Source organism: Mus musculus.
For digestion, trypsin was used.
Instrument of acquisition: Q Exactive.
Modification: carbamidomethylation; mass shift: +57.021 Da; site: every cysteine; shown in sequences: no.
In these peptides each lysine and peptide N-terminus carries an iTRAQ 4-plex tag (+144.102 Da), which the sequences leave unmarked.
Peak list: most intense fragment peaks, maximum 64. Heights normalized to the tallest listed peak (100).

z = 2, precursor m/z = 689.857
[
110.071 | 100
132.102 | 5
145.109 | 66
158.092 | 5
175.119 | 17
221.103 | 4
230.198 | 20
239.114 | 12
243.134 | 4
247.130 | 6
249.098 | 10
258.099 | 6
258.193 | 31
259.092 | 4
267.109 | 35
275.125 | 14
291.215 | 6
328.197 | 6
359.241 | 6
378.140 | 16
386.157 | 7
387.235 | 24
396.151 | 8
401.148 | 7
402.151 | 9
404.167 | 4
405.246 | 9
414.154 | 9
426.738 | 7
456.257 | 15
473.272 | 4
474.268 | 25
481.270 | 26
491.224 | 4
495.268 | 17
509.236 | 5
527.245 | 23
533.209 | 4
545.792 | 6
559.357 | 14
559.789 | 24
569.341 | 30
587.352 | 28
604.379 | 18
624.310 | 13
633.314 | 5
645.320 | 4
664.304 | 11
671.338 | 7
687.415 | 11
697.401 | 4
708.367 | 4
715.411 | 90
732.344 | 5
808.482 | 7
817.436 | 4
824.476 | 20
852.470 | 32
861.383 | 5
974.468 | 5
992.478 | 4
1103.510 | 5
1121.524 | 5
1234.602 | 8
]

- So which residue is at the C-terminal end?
  L/I, that is, leucine or isoleucine.

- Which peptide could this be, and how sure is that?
  LESLQHHEEL
Reliability: 99%

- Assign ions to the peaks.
  * 132.102 = y1+
* 527.245 = y4+
* 664.304 = y5+
* 992.478 = y8+
* 1121.524 = y9+
* 258.193 = b1+
* 387.235 = b2+
* 474.268 = b3+
* 587.352 = b4+
* 715.411 = b5+
* 852.470 = b6+
* 426.738 = b6++
* 495.268 = b7++
* 559.789 = b8++
* 624.310 = b9++
* 243.134 = y2-H2O+
* 509.236 = y4-H2O+
* 974.468 = y8-H2O+
* 1103.510 = y9-H2O+
* 456.257 = b3-H2O+
* 569.341 = b4-H2O+
* 697.401 = b5-H2O+
* 230.198 = a1+
* 359.241 = a2+
* 559.357 = a4+
* 687.415 = a5+
* 824.476 = a6+
* 239.114 = internal-HE-CO
* 247.130 = internal-HH-CO
* 249.098 = internal-HE-H2O
* 259.092 = internal-EE
* 267.109 = internal-HE
* 275.125 = internal-HH
* 378.140 = internal-HEE-H2O
* 386.157 = internal-HHE-H2O
* 396.151 = internal-HEE
* 404.167 = internal-HHE
* 533.209 = internal-HHEE
* 110.071 = immonium H
* 145.109 = whole tag